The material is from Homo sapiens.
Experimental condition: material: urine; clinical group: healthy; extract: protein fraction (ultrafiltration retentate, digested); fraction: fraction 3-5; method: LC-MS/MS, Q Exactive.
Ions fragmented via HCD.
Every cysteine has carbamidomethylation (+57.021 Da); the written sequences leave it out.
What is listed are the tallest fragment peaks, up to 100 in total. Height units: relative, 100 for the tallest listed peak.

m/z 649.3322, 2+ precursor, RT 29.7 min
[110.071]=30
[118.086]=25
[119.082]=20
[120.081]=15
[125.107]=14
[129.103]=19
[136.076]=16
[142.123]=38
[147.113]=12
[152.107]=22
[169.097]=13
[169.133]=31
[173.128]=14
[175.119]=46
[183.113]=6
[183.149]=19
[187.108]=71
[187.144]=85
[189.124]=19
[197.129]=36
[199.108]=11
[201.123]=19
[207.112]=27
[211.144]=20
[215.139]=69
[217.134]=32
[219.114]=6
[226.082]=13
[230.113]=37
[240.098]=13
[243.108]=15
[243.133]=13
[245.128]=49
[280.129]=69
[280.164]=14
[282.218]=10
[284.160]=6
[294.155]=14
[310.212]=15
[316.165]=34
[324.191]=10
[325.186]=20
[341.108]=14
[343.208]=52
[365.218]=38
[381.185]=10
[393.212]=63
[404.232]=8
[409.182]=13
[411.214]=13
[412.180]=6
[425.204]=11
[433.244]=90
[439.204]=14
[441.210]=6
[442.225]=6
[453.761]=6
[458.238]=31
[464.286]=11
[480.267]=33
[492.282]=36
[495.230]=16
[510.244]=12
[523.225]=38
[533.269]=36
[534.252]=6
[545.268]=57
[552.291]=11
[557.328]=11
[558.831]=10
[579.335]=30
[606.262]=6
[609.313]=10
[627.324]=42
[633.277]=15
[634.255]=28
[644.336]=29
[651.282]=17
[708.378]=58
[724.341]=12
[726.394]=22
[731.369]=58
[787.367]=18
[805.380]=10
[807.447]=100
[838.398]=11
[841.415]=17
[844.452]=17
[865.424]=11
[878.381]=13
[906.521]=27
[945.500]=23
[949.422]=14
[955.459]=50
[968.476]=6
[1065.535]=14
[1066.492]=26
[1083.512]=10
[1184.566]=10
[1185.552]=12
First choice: LTQNDVGHPFAV - confident, 99%
Mods: none
Theoretical neutral mass: 1296.6463 Da
Share of listed intensity explained: 26%
Cleavages seen: 9 of 11
Protein's organism: Homo sapiens
Order taken from the database: G7-H8, P9-F10
Marked peaks: immonium H (110.071), y1 (118.086), immonium F (120.081), a2 (187.144), y2 (189.124), b2-H2O (197.129), b2 (215.139), internal-VGH (294.155), internal-PFA (316.165), b3-H2O (325.186), internal-DVGH (409.182), y4 (433.244), y6 (627.324), y7 (726.394), y8 (841.415), b8 (865.424), y9 (955.459), y10-NH3 (1066.492), y10 (1083.512), y11 (1184.566)